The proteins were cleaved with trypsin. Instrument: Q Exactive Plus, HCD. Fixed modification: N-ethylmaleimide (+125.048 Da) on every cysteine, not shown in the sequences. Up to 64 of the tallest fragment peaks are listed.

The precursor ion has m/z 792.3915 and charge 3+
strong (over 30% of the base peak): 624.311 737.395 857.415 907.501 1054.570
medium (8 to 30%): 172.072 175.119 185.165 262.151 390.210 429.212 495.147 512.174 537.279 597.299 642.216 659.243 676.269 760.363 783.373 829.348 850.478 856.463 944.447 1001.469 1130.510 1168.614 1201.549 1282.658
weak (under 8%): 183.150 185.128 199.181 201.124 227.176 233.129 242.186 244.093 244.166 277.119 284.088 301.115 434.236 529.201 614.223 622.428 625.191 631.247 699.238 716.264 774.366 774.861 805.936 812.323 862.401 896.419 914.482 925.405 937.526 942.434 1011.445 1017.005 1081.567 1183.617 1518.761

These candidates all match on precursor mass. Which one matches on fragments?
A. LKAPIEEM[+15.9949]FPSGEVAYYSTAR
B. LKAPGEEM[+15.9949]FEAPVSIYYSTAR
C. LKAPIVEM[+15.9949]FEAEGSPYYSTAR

Answer: C
The matched b and y ions number 6 for A, 5 for B and 13 for C.

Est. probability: 0.99
What each peak is: y1 at 175.119; y4 at 434.236; y5 at 597.299; y6 at 760.363; y7 at 857.415; y7^2 at 429.212; y8 at 944.447; y9 at 1001.469; y10 at 1130.510; y11 at 1201.549; b2 at 242.186; b6 at 622.428; b14 at 1518.761